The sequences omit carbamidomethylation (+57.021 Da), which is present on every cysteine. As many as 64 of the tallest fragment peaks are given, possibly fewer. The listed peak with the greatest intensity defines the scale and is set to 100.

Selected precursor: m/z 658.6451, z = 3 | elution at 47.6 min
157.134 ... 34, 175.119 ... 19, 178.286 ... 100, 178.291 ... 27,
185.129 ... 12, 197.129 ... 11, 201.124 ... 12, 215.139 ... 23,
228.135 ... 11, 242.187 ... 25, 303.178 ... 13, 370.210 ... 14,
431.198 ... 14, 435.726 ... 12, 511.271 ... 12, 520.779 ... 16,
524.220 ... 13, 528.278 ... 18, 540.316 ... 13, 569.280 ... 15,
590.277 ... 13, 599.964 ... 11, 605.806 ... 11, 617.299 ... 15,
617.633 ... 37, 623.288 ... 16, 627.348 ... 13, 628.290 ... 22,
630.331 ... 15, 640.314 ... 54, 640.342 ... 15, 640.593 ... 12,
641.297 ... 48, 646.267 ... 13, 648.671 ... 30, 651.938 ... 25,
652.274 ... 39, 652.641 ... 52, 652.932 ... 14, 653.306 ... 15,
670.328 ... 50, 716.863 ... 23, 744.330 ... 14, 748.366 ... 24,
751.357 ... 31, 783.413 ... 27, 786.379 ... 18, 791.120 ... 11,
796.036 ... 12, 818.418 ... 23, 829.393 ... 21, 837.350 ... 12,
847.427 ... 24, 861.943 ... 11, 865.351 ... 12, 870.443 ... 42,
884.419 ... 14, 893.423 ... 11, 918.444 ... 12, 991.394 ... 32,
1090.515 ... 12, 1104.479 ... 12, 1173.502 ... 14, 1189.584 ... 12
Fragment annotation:
- 175.119: y_1
- 303.178: y_2
- 435.726: y_7++
- 520.779: y_9++
- 569.280: y_4
- 652.641: precursor-H2O+++
- 653.306: y_5-NH3
- 670.328: y_5
- 783.413: y_6
- 829.393: y_14++
- 870.443: y_7
- 884.419: y_15-H2O++
- 893.423: y_15++
- 991.394: b_9
- 1104.479: b_10
- 1173.502: b_11-H2O
Candidate: STQSHMFDGISLTEHQR (99%)
Formula: C82H128N26O29S | Monoisotopic mass: 1972.9061 Da | Precursor mass error: +3.7 ppm | Bonds covered: 10 of 16 | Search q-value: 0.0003 | From protein: Periplasmic protein CpxP (cpxP, P0AE85) | Neutral mass: 1972.913 Da

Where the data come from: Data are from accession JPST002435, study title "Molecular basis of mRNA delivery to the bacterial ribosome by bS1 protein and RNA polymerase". The biological material was derived from Escherichia coli. Recorded for this sample: fraction: peptide SEC fraction 10. Protein digestion was performed with trypsin. These are HCD spectra acquired on Orbitrap Fusion Lumos.